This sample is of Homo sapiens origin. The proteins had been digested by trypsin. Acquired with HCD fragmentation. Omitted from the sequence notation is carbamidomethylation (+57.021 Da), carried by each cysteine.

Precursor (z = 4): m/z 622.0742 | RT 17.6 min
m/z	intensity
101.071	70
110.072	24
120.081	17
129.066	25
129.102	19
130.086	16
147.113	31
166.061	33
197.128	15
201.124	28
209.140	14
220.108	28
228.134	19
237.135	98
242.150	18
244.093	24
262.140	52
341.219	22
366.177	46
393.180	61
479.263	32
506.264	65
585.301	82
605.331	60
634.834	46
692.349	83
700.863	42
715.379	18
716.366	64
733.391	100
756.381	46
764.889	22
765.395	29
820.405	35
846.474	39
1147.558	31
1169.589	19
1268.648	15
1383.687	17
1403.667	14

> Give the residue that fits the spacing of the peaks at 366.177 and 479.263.
Measured gap 113.086 versus residue mass 113.084: a match to leucine or isoleucine (L/I).

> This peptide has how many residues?
It has 20 residues.

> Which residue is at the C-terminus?
Lysine (K).

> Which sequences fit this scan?
- VHELIERYEVDQQIQVLMDK: 99%

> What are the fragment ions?
* 101.071 = imm Q
* 110.072 = imm H
* 129.102 = y1-H2O
* 130.086 = y1-NH3
* 147.113 = y1
* 209.140 = a2
* 228.134 = int(QV)
* 237.135 = b2
* 242.150 = int(QI)
* 244.093 = int(DQ)
* 262.140 = y2
* 341.219 = int(IQV)
* 366.177 = b3
* 393.180 = y3
* 479.263 = b4
* 506.264 = y4
* 585.301 = b9++
* 605.331 = y5
* 634.834 = b10++
* 692.349 = b11++
* 715.379 = y6-H2O
* 716.366 = y6-NH3
* 733.391 = y6
* 756.381 = b12++
* 820.405 = b13++
* 846.474 = y7
* 1169.589 = b9
* 1383.687 = b11

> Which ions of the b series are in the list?
b2, b3, b4, b9, b10, b11, b12 and b13.

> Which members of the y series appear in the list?
y1, y2, y3, y4, y5, y6 and y7.

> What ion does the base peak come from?
What appears at m/z 733.391 is y6, namely the last 6 residues (QVLMDK), charge 1+.